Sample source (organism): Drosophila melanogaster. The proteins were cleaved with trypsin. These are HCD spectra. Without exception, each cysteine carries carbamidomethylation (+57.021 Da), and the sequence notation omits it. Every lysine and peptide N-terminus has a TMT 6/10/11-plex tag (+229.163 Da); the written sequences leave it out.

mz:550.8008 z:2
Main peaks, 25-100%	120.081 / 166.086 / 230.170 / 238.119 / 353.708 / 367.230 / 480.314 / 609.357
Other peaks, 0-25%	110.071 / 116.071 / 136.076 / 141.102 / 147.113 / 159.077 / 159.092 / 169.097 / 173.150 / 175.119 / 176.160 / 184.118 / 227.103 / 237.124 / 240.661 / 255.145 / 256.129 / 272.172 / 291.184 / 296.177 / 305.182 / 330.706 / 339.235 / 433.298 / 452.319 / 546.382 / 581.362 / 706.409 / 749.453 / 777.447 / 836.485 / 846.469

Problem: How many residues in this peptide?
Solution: 8 residues long.

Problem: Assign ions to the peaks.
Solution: y1 at 166.09; y2 at 237.12; b1 at 367.23; b2 at 480.31; b3 at 609.36; b4 at 706.41; b4(2+) at 353.71; b5 at 777.45; b6-H2O at 846.47; a1 at 339.24; a2 at 452.32; a3 at 581.36; a5 at 749.45; internal PA-CO at 141.10; internal AS at 159.08; internal PA at 169.10; internal EP at 227.10; internal PAS-H2O at 238.12; internal PAS at 256.13; immonium H at 110.07; immonium F at 120.08; tag ion at 230.17

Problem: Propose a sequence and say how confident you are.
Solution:
  HLEPASAF [0.99]

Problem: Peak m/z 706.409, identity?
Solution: The m/z 706.409 peak is b4, meaning the first 4 residues (HLEP), charge 1+.